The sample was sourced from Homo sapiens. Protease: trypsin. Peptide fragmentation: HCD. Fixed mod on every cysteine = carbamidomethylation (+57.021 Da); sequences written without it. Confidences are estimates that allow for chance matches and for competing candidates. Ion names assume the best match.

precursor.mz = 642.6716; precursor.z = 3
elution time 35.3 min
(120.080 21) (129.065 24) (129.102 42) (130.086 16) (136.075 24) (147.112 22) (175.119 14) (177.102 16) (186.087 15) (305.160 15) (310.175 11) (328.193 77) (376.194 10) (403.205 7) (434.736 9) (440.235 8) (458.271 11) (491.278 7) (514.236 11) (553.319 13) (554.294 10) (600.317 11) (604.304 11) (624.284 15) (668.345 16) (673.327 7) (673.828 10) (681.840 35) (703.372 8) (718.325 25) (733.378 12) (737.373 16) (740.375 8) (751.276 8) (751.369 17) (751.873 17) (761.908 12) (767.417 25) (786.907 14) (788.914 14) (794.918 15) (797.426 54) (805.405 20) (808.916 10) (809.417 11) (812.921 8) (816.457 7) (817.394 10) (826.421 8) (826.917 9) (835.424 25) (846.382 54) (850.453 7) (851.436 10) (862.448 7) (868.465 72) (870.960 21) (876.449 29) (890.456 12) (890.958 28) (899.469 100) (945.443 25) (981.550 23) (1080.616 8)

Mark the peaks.
ion	m/z
imm. F	120.080
b2	129.065
y1-H2O	129.102
y1-NH3	130.086
imm. Y	136.075
y1	147.112
b3	186.087
y2	310.175
y7++	434.736
y8++	491.278
y4	554.294
y13++	761.908
y6	767.417
y14-NH3++	788.914
y14++	797.426
b16++	808.916
b16++ isotope	809.417
b9	846.382
y7-H2O	850.453
y7-NH3	851.436
y15-NH3++	862.448
y7	868.465
y15++	870.960
y16-NH3++	890.958
y16++	899.469
b10	945.443
y8	981.550
y9	1080.616

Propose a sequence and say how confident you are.
GAGFANRGDVLTGRPFYK, probability 99%